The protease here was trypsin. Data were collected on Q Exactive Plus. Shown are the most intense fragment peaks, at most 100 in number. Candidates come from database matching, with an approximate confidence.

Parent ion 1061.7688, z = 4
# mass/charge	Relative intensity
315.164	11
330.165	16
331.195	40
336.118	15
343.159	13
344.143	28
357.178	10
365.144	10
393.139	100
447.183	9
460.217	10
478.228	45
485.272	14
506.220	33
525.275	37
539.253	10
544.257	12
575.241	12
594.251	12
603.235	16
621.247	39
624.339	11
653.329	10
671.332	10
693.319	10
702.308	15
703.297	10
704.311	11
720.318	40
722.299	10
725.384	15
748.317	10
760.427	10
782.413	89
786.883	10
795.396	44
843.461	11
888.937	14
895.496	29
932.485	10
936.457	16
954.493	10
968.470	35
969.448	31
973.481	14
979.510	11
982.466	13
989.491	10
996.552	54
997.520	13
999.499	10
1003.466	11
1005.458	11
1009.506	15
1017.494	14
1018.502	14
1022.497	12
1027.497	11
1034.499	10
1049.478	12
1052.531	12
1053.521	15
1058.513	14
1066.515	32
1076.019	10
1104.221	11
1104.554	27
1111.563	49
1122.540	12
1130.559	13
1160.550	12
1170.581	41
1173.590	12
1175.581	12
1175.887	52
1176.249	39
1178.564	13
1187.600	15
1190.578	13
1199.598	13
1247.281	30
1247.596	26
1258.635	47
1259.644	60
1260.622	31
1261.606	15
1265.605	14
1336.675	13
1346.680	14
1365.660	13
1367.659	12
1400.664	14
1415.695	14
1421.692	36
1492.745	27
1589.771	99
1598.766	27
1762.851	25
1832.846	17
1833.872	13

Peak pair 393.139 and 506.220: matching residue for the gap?
The residue matching the gap of 113.081 is leucine or isoleucine (L/I), residue mass 113.084.

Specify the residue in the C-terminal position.
Lysine, i.e. K.

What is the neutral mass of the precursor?
4243.046 Da, which is the difference m/z − 1.00728 multiplied by 4.

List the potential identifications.
- GGYDLDVSELFDGNNKFIADKLAGDPAYFDTLGTVH(+57.02)SPK (90%)

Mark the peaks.
393.139 [b4], 1589.771 [y14], 782.413 [y7], 1259.644 [y11 13C], 996.552 [y9], 1111.563 [y10], 1258.635 [y11], 478.228 [a5], 795.396 [y14++], 720.318 [b7], 331.195 [y3], 621.247 [b6], 525.275 [y4], 1421.692 [y12], 506.220 [b5], 1260.622 [y23++], 895.496 [y8], 344.143 [int(DLD)], 1492.745 [y13], 1762.851 [y32++], 1832.846 [y17], 330.165 [int(SEL)], 603.235 [b6-H2O], 725.384 [y6], 1261.606 [b24-H2O++], 702.308 [b7-H2O], 336.118 [int(GYD)], 973.481 [y18++], 1130.559 [y21++], 1178.564 [y22-NH3++], 594.251 [int(PAYFD)], 1175.581 [y32+++], 1367.659 [b26-H2O++], 1049.478 [b10], 979.510 [y9-NH3], 624.339 [y5], 315.164 [int(ADK)], 786.883 [y14-NH3++], 365.144 [a4], 447.183 [int(DPAY)]